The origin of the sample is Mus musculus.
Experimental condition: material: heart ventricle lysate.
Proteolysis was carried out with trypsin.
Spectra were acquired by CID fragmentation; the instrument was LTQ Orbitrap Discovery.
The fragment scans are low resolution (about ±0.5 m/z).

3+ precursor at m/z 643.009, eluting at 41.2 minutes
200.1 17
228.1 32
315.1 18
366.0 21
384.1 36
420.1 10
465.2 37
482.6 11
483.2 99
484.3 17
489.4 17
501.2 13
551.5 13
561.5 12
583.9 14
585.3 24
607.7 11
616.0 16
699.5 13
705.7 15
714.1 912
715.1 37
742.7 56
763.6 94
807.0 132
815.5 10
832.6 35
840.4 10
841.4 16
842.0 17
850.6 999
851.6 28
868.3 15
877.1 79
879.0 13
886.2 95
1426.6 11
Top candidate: (cam)-VASSVPVENFTIHGGLSR (0.80); else something unlisted (0.20)
Observed mass: 1926.005 Da
Explained peaks:
  228.1 b2
  384.1 b4-H2O
  483.2 b5-H2O
  484.3 b5-H2O M+1
  714.1 y13 2+
  763.6 y14 2+
  807.0 y15 2+
  850.6 y16 2+
  886.2 y17 2+